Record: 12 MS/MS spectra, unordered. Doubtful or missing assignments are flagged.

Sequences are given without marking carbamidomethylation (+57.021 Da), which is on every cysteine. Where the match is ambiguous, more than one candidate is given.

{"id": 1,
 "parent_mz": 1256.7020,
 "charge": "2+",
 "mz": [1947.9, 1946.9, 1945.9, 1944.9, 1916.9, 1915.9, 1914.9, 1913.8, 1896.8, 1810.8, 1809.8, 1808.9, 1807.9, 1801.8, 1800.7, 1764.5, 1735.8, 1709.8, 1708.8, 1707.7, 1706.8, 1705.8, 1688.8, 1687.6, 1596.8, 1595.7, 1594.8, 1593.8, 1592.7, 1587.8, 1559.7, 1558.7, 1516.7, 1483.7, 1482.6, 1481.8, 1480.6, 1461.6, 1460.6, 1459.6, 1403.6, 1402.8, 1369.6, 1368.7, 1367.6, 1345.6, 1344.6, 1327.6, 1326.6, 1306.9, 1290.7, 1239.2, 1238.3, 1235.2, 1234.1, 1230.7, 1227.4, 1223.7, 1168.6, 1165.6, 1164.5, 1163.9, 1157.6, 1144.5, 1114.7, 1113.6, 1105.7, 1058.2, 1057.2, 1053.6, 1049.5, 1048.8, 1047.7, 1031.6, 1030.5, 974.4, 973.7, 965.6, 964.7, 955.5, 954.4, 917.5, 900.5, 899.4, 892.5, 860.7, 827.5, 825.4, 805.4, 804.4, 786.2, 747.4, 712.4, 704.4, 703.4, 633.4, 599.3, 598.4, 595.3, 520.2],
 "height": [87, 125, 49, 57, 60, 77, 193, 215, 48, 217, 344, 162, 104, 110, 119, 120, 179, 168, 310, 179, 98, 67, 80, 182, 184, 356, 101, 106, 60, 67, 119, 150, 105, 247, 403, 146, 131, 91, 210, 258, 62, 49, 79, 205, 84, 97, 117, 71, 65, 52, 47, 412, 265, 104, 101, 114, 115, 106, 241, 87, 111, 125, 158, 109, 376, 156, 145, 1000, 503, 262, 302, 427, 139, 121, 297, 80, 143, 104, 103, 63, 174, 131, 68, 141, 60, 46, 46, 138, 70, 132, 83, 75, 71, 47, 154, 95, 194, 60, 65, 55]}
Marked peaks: {"y5": 599.3, "y6": 712.4, "y7": 825.4, "y8": 954.4, "y9": 1053.6, "y10": 1168.6, "y12": 1368.7, "y13": 1482.6, "y14": 1595.7, "y15": 1708.8, "y16": 1809.8, "y17": 1946.9, "y19^2": 1058.2, "y20^2": 1114.7, "b8": 804.4, "b9": 917.5, "b10": 1030.5, "b11": 1144.5, "b13": 1344.6, "b14": 1459.6, "b15": 1558.7, "b18": 1913.8, "b9-H2O": 899.4, "b13-H2O": 1326.6, "b13-NH3": 1327.6, "b18-NH3": 1896.8, "b8 13C": 805.4, "b9-H2O 13C": 900.5, "y8 13C": 955.5, "b10 13C": 1031.6, "b13 13C": 1345.6, "y12 13C": 1369.6, "b14 13C": 1460.6, "y13 13C": 1483.7, "b15 13C": 1559.7, "y14 13C": 1596.8, "y15 13C": 1709.8, "y16 13C": 1810.8, "b18 13C": 1914.9, "y17 13C": 1947.9}
Proposed sequence: GQVLPAHTLLNTVDVELIYEGVK(+4.03) - 0.99
Calculated mass: 2511.3886 Da
Matched intensity: 52%

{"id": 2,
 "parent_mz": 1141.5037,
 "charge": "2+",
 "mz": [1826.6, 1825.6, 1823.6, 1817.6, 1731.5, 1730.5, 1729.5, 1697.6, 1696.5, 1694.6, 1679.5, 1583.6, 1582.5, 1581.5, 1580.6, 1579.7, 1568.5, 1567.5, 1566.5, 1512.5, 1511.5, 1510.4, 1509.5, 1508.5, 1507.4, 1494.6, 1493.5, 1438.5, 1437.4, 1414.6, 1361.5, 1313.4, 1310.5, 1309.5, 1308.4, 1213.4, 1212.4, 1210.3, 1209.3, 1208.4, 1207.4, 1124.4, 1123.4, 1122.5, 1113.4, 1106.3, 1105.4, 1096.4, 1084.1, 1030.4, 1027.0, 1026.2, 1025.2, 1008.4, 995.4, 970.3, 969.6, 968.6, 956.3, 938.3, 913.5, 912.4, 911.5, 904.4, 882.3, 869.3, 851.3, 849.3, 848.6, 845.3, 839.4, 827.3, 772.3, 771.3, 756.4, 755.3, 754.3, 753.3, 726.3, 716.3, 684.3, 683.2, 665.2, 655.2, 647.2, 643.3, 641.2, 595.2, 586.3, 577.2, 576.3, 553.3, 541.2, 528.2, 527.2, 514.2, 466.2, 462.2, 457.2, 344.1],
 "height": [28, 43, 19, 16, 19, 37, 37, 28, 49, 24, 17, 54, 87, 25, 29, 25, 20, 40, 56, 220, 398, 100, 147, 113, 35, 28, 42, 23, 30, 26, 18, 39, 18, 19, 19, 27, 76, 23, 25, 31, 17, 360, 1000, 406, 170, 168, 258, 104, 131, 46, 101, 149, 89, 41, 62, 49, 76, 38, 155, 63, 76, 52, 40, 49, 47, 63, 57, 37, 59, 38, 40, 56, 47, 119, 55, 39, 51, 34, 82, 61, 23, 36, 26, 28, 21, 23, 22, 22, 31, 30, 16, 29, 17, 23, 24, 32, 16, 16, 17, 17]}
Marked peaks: {"y4": 466.2, "y5": 553.3, "y6": 716.3, "y7": 845.3, "y10": 1212.4, "y11": 1313.4, "y12": 1414.6, "y13": 1511.5, "y13^2": 756.4, "y14": 1582.5, "y15": 1696.5, "y16": 1825.6, "y16^2": 913.5, "y18^2": 1026.2, "y19^2": 1084.1, "b3": 344.1, "b4": 457.2, "b5": 586.3, "b7": 771.3, "b11": 1207.4, "b12": 1308.4, "b13": 1437.4, "b14": 1566.5, "b15": 1729.5, "y7-H2O": 827.3, "y8-H2O": 956.3, "y13-H2O": 1493.5, "b6-NH3": 683.2, "b7-H2O": 753.3, "b7-NH3": 754.3, "b8-NH3": 851.3, "b7 13C": 772.3, "y10 13C": 1213.4, "b12 13C": 1309.5, "b13 13C": 1438.5, "y13 13C": 1512.5, "b14 13C": 1567.5, "y14 13C": 1583.6, "y15 13C": 1697.6, "b15 13C": 1730.5, "y16 13C": 1826.6}
Proposed sequence: DDIIENAPTTHTEEYSGEEK(+4.03) - 0.90
Calculated mass: 2281.0172 Da
Matched intensity: 36%

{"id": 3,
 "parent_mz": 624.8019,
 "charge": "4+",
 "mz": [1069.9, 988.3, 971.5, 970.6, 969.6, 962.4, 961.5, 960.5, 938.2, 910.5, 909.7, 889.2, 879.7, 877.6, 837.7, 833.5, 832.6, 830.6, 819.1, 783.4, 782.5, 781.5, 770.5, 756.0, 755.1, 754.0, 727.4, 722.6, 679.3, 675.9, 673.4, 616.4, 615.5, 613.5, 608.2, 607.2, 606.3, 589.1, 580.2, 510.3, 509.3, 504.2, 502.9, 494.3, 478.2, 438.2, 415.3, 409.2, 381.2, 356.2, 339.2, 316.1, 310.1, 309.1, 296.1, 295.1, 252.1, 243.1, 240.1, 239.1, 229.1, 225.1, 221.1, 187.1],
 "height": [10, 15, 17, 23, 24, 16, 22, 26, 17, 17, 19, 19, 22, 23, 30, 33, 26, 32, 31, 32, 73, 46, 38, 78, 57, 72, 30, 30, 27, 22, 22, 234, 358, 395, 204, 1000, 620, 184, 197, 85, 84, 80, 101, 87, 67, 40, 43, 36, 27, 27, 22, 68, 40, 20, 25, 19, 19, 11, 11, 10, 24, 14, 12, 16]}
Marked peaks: none
Proposed sequence: unassigned

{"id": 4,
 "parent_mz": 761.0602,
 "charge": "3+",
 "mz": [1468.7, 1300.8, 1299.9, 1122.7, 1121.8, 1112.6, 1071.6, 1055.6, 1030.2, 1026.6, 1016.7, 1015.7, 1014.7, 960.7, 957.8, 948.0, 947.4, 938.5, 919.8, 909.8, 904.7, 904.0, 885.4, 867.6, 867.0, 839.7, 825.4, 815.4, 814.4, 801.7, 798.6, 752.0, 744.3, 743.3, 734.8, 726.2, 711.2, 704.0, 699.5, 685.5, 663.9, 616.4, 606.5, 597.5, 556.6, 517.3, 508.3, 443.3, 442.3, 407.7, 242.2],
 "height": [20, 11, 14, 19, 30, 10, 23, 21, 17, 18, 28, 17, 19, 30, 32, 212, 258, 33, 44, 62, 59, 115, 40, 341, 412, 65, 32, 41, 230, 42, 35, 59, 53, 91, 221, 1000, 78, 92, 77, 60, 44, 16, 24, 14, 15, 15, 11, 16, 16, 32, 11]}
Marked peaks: none
Proposed sequence: unknown

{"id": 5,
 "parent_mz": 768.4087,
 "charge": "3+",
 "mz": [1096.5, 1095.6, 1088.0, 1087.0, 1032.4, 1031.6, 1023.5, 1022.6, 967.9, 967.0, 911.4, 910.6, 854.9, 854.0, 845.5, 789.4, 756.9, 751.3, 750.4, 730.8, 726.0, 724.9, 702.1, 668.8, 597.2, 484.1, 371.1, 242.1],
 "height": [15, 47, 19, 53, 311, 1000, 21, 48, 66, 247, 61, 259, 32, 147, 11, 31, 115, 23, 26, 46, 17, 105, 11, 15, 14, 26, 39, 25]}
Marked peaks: {"y13^2": 789.4, "y14^2": 854.0, "y15^2": 910.6, "y16^2": 967.0, "y17^2": 1031.6, "y18^2": 1095.6, "y18^3": 730.8, "b2": 242.1, "b3": 371.1, "b4": 484.1, "b5": 597.2, "y17-H2O^2": 1022.6}
Proposed sequence: IQEIIEQLDVTTSEYEK(+4.03)EK(+4.03) - 0.90
Calculated mass: 2302.2032 Da
Matched intensity: 68%

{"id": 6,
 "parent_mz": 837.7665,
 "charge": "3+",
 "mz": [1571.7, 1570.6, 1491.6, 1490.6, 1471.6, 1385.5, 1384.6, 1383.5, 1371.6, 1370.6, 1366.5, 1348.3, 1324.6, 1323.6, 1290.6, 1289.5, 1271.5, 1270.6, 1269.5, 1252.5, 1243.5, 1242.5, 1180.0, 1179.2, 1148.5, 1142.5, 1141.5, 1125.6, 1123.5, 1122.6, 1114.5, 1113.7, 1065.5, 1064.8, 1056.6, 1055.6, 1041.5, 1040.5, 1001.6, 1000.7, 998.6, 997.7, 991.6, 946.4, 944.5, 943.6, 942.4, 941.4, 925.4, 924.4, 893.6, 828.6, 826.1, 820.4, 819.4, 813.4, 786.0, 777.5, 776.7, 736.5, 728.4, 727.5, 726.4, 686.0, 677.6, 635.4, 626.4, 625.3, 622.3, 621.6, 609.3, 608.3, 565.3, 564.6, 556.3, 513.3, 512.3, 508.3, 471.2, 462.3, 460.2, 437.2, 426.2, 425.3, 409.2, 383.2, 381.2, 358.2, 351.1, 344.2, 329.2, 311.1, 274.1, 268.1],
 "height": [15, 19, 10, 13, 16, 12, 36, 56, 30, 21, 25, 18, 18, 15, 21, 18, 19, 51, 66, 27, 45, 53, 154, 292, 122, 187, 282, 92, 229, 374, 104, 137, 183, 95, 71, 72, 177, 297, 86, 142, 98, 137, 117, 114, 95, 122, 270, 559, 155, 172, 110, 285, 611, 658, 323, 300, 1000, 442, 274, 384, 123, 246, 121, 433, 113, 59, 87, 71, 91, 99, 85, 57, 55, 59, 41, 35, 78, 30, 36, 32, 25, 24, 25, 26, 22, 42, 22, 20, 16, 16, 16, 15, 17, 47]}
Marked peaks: {"y2": 268.1, "y3": 383.2, "y4": 512.3, "y5": 625.3, "y6": 726.4, "y7": 813.4, "y8": 941.4, "y8^2": 471.2, "y9": 1040.5, "y10": 1141.5, "y11": 1269.5, "y11^2": 635.4, "y12": 1383.5, "b2": 274.1, "b8^2": 508.3, "b10": 1242.5, "b10^2": 621.6, "b11": 1370.6, "b11^2": 686.0, "b12": 1471.6, "b12^2": 736.5, "b13^2": 786.0, "b15^2": 893.6, "b17^2": 1000.7, "b19^2": 1122.6, "y5-NH3": 608.3, "y8-NH3": 924.4, "y11-H2O^2": 626.4, "b4-H2O": 460.2, "b12-H2O^2": 727.5, "b17-H2O^2": 991.6, "b19-H2O^2": 1113.7, "b20^2 or y20-H2O^2": 1179.2, "y4 13C": 513.3, "y8 13C": 942.4, "y9 13C": 1041.5, "y10 13C": 1142.5, "b10 13C": 1243.5, "y11 13C": 1270.6, "y12 13C": 1384.6}
Proposed sequence: K(+8.01)HFGEFFNLNQTVQSTIEDIK(+8.01) - 0.99
Calculated mass: 2510.2776 Da
Matched intensity: 54%

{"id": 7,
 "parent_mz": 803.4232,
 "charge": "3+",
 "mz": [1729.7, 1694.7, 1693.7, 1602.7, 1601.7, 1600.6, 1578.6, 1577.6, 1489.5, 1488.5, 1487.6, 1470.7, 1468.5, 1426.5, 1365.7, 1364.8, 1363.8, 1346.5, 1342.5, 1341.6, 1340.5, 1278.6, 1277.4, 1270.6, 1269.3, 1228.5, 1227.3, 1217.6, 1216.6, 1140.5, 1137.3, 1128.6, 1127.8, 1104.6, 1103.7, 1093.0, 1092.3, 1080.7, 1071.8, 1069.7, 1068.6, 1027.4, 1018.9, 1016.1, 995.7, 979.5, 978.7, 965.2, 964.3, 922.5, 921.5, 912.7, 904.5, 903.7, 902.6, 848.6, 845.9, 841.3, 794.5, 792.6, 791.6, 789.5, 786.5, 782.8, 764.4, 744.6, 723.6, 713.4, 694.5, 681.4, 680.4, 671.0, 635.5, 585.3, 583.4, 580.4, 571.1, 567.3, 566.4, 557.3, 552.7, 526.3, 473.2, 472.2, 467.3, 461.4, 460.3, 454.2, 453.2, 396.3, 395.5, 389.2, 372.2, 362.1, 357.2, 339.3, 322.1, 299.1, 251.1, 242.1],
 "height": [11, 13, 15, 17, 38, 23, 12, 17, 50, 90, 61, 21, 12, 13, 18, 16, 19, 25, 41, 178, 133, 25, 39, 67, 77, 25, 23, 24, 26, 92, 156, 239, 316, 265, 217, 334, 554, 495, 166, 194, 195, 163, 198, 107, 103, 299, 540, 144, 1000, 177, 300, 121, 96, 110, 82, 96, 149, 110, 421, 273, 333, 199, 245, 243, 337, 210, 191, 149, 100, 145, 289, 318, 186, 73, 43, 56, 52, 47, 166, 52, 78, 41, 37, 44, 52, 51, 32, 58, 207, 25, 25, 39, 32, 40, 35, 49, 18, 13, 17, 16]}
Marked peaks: {"y3": 339.3, "y4": 453.2, "y5": 566.4, "y6": 680.4, "y8": 921.5, "y8^2": 461.4, "y9": 1068.6, "y15^2": 848.6, "y16^2": 912.7, "b3": 242.1, "b4": 357.2, "b5": 472.2, "b6": 585.3, "b7": 713.4, "b8": 841.3, "b10": 1027.4, "b12^2": 635.5, "b13": 1340.5, "b13^2": 671.0, "b14": 1487.6, "b14^2": 744.6, "b15": 1600.6, "b18^2": 978.7, "b20^2": 1092.3, "b21^2": 1127.8, "b14-NH3": 1470.7, "a6": 557.3, "y16-H2O^2 or y8-H2O": 903.7, "b11 or y20^2": 1140.5, "y6 13C": 681.4, "y8 13C": 922.5}
Proposed sequence: GAIDDLQQGELEAFIQNLNLAK(+8.01) - 0.99
Calculated mass: 2407.2475 Da
Matched intensity: 38%

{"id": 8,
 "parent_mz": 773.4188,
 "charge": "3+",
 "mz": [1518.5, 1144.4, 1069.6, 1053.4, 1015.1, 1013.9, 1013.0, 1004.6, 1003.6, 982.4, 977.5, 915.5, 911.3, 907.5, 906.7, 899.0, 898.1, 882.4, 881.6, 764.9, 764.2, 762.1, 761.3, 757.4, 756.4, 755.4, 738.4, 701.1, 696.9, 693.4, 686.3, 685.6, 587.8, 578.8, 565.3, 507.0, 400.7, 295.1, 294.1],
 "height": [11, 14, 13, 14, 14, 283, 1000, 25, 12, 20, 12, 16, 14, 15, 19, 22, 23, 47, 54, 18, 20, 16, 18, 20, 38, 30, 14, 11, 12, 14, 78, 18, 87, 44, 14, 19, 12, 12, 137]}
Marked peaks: {"y2": 294.1, "y9^2": 587.8, "y16^3": 686.3, "b16^2": 1013.0, "y9-H2O^2": 578.8}
Proposed sequence: FDLLWLIQDR(+6.02)PDR(+6.02)DNDLR(+6.02) - 0.90
Calculated mass: 2317.2313 Da
Matched intensity: 60%

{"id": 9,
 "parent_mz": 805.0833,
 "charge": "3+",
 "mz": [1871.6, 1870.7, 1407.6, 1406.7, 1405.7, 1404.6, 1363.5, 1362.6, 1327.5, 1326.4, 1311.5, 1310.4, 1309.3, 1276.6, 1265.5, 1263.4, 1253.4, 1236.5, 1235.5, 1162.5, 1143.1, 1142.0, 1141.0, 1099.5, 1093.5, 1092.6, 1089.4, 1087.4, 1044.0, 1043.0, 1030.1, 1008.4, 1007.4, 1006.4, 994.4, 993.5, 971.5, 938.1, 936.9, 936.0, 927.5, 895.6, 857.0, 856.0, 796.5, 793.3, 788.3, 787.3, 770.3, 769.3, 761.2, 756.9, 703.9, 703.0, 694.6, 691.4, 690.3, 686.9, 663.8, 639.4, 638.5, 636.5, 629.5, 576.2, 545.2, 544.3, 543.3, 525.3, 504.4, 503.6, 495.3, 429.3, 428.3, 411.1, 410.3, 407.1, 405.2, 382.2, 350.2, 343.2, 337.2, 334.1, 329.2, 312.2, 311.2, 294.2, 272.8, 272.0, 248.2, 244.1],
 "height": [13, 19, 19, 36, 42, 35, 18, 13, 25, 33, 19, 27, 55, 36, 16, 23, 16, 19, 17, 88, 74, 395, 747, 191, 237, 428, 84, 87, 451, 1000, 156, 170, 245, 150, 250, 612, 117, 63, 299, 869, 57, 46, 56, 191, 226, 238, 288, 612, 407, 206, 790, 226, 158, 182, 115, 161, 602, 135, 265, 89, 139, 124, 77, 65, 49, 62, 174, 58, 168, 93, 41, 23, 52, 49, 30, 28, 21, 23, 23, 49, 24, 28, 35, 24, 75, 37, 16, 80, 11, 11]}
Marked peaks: {"y2": 343.2, "y10": 1326.4, "y12^2": 756.9, "y14^2": 856.0, "y16^2": 993.5, "y17^2": 1043.0, "y18^2": 1092.6, "y19^2": 1141.0, "y19^3": 761.2, "b3": 329.2, "b4": 428.3, "b10": 1087.4, "b3-H2O": 311.2, "b4-H2O": 410.3, "b4-NH3": 411.1, "y4 or b5": 543.3, "y10^2 or b12-H2O^2": 663.8, "y15^2 or b16^2": 936.0, "b17^2 or b9-NH3": 971.5, "y10 13C": 1327.5}
Proposed sequence: K(+4.03)PVVDCVVSVPCFYTDAER(+6.02)R(+6.02) - 0.99
Calculated mass: 2412.2271 Da
Matched intensity: 42%

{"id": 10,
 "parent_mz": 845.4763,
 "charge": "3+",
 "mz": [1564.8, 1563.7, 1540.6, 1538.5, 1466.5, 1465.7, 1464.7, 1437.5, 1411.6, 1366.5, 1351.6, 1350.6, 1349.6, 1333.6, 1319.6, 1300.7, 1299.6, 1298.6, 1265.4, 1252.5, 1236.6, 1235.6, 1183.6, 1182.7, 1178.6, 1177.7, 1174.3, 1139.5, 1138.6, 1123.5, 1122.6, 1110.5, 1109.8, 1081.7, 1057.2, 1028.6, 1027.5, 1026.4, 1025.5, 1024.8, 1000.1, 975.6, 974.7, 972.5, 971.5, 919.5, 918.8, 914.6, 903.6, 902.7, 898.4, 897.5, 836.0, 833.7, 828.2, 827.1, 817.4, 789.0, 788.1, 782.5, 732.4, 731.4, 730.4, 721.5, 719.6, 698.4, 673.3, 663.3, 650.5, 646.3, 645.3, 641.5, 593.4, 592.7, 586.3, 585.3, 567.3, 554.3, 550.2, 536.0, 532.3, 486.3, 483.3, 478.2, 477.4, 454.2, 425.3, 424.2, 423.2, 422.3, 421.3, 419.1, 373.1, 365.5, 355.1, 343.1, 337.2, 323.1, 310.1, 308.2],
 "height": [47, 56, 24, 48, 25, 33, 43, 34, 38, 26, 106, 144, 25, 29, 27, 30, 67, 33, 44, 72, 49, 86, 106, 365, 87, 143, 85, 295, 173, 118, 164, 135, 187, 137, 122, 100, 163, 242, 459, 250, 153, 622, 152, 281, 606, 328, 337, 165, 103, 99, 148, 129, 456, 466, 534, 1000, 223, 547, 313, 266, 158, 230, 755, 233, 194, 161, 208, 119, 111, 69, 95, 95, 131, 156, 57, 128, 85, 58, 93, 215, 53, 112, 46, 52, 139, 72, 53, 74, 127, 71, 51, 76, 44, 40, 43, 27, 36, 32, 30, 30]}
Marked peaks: {"y2": 310.1, "y3": 423.2, "y5": 673.3, "y5^2": 337.2, "y6": 730.4, "y7^2": 422.3, "y8": 971.5, "y11": 1299.6, "y11^2": 650.5, "y13^2": 788.1, "y15^2": 918.8, "y16^2": 975.6, "y17^2": 1025.5, "y18^2": 1081.7, "y18^3": 721.5, "y19^2": 1139.5, "y20^2": 1182.7, "b4": 373.1, "b6": 585.3, "b7": 698.4, "b10": 1122.6, "b11": 1235.6, "b12": 1350.6, "b13": 1464.7, "b14": 1563.7, "b14^2": 782.5, "b18^2": 1000.1, "b21^2": 1177.7, "y11-H2O^2": 641.5, "b4-H2O": 355.1, "b6-H2O": 567.3, "b12-NH3": 1333.6, "b5 or y8^2": 486.3, "y9^2 or y4": 536.0, "b6 13C": 586.3, "y6 13C": 731.4, "y8 13C": 972.5, "b10 13C": 1123.5, "b11 13C": 1236.6, "y11 13C": 1300.7, "b12 13C": 1351.6, "b13 13C": 1465.7, "b14 13C": 1564.8}
Proposed sequence: GISDLVLK(+4.03)EYLDNVQLGHILER(+6.02) - 0.99
Calculated mass: 2533.4149 Da
Matched intensity: 48%

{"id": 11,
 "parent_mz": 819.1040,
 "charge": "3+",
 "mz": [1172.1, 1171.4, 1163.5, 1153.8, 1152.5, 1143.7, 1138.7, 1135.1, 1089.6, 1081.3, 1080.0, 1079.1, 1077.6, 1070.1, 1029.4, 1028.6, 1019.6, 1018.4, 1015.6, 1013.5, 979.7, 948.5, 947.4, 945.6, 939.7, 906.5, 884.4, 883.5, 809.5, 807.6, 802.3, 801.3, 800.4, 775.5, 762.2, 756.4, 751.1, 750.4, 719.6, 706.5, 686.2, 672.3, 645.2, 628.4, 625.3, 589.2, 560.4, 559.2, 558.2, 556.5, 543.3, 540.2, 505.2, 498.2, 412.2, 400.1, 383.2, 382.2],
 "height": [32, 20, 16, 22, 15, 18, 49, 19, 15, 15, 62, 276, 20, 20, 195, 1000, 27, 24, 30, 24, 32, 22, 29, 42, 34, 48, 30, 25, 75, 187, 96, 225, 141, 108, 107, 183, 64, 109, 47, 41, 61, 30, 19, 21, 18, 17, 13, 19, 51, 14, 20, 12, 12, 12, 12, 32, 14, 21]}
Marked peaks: {"y7": 884.4, "y8": 1013.5, "y12^2": 706.5, "y16^2": 906.5, "y18^2": 1028.6, "y19^2": 1079.1, "b4": 400.1, "b13^2": 672.3, "y21-H2O^3": 775.5, "b4-H2O": 382.2}
Proposed sequence: LGQTPFDVADEGLVEHLELLQK(+4.03) - 0.90
Calculated mass: 2454.2944 Da
Matched intensity: 41%

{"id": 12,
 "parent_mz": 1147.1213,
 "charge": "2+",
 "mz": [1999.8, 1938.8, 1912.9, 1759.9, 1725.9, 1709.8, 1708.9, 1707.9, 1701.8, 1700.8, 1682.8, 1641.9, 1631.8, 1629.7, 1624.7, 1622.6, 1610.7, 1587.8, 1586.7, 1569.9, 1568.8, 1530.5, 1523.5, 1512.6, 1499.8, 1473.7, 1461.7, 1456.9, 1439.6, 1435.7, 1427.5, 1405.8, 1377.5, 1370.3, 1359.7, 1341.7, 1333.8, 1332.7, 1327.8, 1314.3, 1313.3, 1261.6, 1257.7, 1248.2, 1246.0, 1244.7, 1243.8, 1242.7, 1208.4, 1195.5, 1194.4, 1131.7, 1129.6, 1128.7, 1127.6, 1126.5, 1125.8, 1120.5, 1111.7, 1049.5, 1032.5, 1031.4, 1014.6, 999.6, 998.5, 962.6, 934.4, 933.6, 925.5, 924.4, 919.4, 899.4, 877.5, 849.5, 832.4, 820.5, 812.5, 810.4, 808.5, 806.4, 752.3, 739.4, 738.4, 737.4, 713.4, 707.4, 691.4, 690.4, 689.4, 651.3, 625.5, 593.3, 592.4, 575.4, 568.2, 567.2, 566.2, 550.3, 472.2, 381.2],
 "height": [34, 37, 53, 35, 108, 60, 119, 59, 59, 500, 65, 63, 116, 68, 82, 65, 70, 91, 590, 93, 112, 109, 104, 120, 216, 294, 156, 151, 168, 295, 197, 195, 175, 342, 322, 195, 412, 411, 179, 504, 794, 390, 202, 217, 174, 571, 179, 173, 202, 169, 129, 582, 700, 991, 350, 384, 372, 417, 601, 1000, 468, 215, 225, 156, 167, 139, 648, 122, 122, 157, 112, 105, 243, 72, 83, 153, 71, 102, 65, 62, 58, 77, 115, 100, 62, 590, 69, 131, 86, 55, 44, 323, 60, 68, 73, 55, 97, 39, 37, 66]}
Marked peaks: {"y3": 381.2, "y5": 593.3, "y6": 707.4, "y7": 820.5, "y8": 877.5, "y9": 934.4, "y10": 1049.5, "y12": 1261.6, "y13": 1332.7, "y14": 1461.7, "y15": 1624.7, "y16": 1725.9, "b5": 568.2, "b7": 832.4, "b9": 1032.5, "b11": 1244.7, "b12": 1359.7, "b14": 1473.7, "b15": 1586.7, "b16": 1700.8, "b18": 1912.9, "y6-H2O": 689.4, "y6-NH3": 690.4, "y10-H2O": 1031.4, "y16-H2O": 1707.9, "y16-NH3": 1708.9, "b5-H2O": 550.3, "b6-H2O": 651.3, "b9-H2O": 1014.6, "b12-H2O": 1341.7, "b15-H2O": 1568.8, "b16-H2O": 1682.8, "a8": 933.6, "y6-NH3 13C": 691.4, "y13 13C": 1333.8, "b15-H2O 13C": 1569.9, "b15 13C": 1587.8, "b16 13C": 1701.8, "y16-NH3 13C": 1709.8}
Proposed sequence: LLLEVTYEAIVDGGINPDSLR(+6.02) - 0.99
Calculated mass: 2292.2309 Da
Matched intensity: 44%

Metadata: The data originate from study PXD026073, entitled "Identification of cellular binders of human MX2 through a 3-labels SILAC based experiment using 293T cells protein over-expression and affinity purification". The biological source of the sample is Homo sapiens. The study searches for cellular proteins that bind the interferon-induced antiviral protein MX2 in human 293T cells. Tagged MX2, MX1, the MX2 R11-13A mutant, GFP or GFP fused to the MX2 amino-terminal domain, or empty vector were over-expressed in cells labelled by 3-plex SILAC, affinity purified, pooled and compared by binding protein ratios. Proteins were digested with trypsin. Which instrument? LTQ Orbitrap Velos. Fragments were measured at unit resolution, so match them within 0.5 m/z.